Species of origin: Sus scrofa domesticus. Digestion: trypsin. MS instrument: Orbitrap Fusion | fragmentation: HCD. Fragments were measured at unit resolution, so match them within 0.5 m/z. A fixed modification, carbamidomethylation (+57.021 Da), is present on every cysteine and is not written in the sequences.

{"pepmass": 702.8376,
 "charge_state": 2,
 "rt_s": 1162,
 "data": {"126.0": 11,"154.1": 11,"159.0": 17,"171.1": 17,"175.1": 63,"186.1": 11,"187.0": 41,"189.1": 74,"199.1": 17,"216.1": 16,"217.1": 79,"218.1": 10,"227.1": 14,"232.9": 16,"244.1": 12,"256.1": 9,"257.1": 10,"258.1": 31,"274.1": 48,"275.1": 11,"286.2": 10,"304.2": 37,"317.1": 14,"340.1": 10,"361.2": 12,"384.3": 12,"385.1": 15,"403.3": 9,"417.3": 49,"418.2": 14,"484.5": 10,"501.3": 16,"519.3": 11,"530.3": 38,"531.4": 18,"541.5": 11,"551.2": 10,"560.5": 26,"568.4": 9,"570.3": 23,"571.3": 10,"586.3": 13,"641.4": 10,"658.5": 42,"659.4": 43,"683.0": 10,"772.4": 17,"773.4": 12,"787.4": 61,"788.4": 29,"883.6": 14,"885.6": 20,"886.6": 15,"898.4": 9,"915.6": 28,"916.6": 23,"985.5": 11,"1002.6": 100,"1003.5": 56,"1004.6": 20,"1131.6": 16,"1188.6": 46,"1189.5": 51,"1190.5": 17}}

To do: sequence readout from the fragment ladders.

The precursor ion at m/z 702.8376 carries charge 2+, so its neutral mass is 1403.661 Da.

y series, C-terminal residue first, counted from water plus a proton (19.018):
y1 175.1: +156.1 = R
y2 304.2: +129.1 = E
y3 417.3: +113.1 = L/I
y4 530.3: +113.0 = L/I
y5 658.5: +128.2 = K/Q
y6 787.4: +128.9 = E
y7 915.6: +128.2 = K/Q
y8 1002.6: +87.0 = S
y9 1131.6: +129.0 = E
y10 1188.6: +57.0 = G
Delta mass, final y ion to intact peptide (MH+): 216.1 = a gap (could be D + T, or E + S, in either order)

b ladder from the N-terminus, baseline proton = 1.007:
b2 217.1: +216.1 = a gap (could be D + T, or E + S, in either order)
b3 274.1: +57.0 = G
b4 403.3: +129.2 = E

Partial sequence: [216.1 Da]GES(K/Q)E(K/Q)LLER. Each L may be isoleucine.

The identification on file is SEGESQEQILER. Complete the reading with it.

216.1 = SE (calculated 216.075)
Total: 1403.653 Da calculated, 1403.661 Da from the precursor.

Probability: 0.99
What each peak is:
175.1: y1 +R
304.2: y2 +E
417.3: y3 +L
530.3: y4 +I
658.5: y5 +Q
787.4: y6 +E
915.6: y7 +Q
1002.6: y8 +S
1131.6: y9 +E
1188.6: y10 +G
659.4: y11(2+) +E
217.1: b2 +SE
274.1: b3 +G
403.3: b4 +E
286.2: y2-18
898.4: y7-17
985.5: y8-17
199.1: b2-18
256.1: b3-18
385.1: b4-18
189.1: a2
418.2: y3 13C
531.4: y4 13C
788.4: y6 13C
1003.5: y8 13C